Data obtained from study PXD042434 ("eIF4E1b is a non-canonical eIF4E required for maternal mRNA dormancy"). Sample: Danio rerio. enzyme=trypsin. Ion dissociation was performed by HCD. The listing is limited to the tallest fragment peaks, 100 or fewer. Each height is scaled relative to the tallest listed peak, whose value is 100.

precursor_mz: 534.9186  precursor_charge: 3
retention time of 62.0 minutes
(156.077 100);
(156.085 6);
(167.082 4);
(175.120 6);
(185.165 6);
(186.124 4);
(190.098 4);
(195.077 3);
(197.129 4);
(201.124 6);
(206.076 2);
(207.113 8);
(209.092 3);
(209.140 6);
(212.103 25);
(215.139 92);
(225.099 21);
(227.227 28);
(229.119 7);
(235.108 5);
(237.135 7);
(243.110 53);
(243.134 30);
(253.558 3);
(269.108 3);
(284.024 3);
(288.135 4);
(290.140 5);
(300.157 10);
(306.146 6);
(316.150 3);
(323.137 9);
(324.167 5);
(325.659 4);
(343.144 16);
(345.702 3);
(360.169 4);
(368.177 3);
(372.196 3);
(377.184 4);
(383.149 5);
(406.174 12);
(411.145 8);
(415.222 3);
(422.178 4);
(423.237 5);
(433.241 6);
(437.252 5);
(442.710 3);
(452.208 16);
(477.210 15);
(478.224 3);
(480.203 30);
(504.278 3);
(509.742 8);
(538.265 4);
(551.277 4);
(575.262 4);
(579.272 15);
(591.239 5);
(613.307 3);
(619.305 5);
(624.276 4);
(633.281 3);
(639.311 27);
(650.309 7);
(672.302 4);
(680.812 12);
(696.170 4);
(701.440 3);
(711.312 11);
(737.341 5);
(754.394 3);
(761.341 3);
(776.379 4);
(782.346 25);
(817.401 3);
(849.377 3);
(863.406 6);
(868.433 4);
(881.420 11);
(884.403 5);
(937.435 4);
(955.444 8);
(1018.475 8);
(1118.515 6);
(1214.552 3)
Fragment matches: 156.08 [y1 +H]; 243.11 [y2 +S]; 406.17 [y3 +Y]; 477.21 [y4 +A]; 624.28 [y5 +F]; 711.31 [y6 +S]; 782.35 [y7 +A]; 881.42 [y8 +V]; 1018.48 [y9 +H]; 509.74 [y9^2]; 575.26 [y10^2 +M]; 243.13 [b2 +IE]; 225.10 [y2-18]; 863.41 [y8-18]; 215.14 [a2]; 207.11 [int(SF-28)]; 209.14 [int(HV-28)]; 212.10 [int(PN)]; 235.11 [int(SF)]; 237.14 [int(HV)]; 269.11 [int(MH)]; 288.14 [int(ASF-18)]; 306.15 [int(ASF)]; 343.14 [int(PNM)]; 368.18 [int(MHV)]; 377.18 [int(ASFA)]; 383.15 [int(NMH)]; 480.20 [int(PNMH)]; 579.27 [int(PNMHV)]; 650.31 [int(PNMHVA)]
Leading candidate: IEPNMHVASFAYSH (confident)
Modified residues: none | Matched intensity: 63% | Backbone bonds with an ion: 11 of 13 | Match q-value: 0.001 | Neutral mass: 1601.734 Da | Order not shown by the fragments: I1-E2, P3-N4